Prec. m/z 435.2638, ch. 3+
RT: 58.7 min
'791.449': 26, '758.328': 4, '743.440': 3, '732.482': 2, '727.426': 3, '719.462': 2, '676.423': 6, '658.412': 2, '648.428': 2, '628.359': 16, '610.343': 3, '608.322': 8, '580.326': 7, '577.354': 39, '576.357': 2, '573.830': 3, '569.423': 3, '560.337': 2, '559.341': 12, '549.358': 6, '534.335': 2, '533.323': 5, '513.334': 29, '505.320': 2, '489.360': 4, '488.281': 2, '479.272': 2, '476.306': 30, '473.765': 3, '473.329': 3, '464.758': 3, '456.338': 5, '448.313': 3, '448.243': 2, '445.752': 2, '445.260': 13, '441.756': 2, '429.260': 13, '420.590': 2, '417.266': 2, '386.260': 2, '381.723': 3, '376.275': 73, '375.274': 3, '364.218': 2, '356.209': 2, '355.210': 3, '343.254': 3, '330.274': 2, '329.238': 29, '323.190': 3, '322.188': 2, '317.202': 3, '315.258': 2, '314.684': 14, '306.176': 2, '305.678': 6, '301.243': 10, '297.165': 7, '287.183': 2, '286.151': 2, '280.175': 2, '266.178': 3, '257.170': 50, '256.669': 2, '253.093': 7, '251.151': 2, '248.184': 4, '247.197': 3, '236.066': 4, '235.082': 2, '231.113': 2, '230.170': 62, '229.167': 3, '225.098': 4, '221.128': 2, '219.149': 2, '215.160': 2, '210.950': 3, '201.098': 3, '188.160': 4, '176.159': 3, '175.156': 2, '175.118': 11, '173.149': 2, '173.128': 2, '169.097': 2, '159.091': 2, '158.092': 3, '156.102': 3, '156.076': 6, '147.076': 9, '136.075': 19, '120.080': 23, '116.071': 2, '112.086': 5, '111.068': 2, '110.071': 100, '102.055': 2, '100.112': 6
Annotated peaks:
y_1 +K[TMT6plex]	376.275
y_2 +H	513.334
y_2(2+)	257.170
y_3 +D	628.359
y_3(2+)	314.684
y_4 +V	727.426
y_4(2+)	364.218
y_6(2+) +FT	488.281
b_1 +[TMT6plex]-V	329.238
b_2 +F	476.306
b_3 +T	577.354
b_4 +V	676.423
b_5 +D	791.449
b_6(2+) +H	464.758
y_3-18(2+)	305.678
y_4-18(2+)	355.210
y_6-18(2+)	479.272
b_3-18	559.341
b_4-18	658.412
a_1	301.243
a_2	448.313
a_3	549.358
a_4	648.428
prec-18(3+)	429.260
int(DH-28)	225.098
int(DH)	253.093
imm H	110.071
imm F	120.080
cleaved tag	230.170
Candidates, best first:
1. [TMT6plex]-VFTVDHK[TMT6plex] [high]
Modifications: a TMT 6/10/11-plex tag on the N-terminus and a TMT 6/10/11-plex tag on K7
Intensity explained: 71%
Bonds covered: 6 of 6
Protein: Complement C3 (C3, Q2UVX4)
Residues: 148-154

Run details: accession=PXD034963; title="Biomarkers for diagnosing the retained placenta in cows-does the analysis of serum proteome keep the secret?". Taxon: Bos taurus. Conditions of this sample: material: serum; time: 12-24 h after calving; mixed groups: retained placenta and physiologic puerperium samples plus pooled internal standard. Cleavage enzyme: trypsin. Mass spectrometer used: Q Exactive.